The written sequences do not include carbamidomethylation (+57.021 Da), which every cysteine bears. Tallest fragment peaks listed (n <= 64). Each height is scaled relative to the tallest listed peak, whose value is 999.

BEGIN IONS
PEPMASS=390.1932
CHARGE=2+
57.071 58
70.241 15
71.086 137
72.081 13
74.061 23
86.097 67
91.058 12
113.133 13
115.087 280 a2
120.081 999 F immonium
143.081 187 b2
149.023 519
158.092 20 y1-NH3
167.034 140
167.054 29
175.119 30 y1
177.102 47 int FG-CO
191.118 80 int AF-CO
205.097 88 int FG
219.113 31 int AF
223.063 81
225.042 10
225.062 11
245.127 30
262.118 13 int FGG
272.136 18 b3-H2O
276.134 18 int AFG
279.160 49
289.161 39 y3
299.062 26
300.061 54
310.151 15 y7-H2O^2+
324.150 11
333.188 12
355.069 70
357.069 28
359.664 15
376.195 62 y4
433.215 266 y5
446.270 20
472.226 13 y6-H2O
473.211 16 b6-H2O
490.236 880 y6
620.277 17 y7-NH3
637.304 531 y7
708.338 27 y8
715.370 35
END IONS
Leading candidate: AAFGGSGGR
Certainty: confident
Not ruled out: none
Calculated mass: 778.3722 Da
Mass error: -0.5 ppm
Bonds covered: 7 of 8
Protein's organism: Homo sapiens
Observed mass: 778.372 Da
Residues the ladder does not order: none

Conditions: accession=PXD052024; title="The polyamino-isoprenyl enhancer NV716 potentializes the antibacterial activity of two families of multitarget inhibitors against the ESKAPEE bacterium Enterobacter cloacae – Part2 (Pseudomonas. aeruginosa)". Sampled organism(s): Pseudomonas aeruginosa BWHPSA046. Sample conditions: strain: PAO1; material: total cell lysate; extract: streptavidin enrichment of desthiobiotin-clicked proteins. Protein digestion was performed with trypsin. Which instrument? Q Exactive Plus. Fragment m/z values are singly charged equivalents where a charge could be assigned, and as recorded otherwise.